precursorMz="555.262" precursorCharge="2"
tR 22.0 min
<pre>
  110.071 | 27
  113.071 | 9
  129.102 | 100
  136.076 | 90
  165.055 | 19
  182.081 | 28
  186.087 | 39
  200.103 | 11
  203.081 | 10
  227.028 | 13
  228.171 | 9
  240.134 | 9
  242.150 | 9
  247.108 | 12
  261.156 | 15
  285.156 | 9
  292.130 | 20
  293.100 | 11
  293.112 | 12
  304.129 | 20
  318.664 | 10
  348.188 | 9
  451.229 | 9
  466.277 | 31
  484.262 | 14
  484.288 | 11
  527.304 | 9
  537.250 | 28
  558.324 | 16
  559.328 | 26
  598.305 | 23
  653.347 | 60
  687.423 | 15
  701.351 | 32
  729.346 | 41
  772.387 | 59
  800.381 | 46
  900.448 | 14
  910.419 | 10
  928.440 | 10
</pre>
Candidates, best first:
1. AQQRNMAQY: near certain
Monoisotopic mass: 1108.5084 Da
Intensity explained: 44%
Bonds covered: 6 of 8
Source protein: 1-phosphatidylinositol 4,5-bisphosphate phosphodiesterase gamma-1 (PLCG1, P19174)
Protein positions: 420-428
Species: Homo sapiens
Residues whose order the peaks leave open: A1-Q2, Q3-R4
Matched peaks: 182.081 [y1], 910.419 [y7], 200.103 [b2], 484.262 [b4], 598.305 [b5], 729.346 [b6], 800.381 [b7], 928.440 [b8], 292.130 [y2-H2O], 293.112 [y2-NH3], 701.351 [a6], 772.387 [a7], 900.448 [a8], 136.076 [immonium Y]

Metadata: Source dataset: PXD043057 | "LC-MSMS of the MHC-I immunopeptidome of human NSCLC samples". Derived from Homo sapiens. Enzyme field: none; sample not digested. Tandem mass spectra were obtained on orbitrap.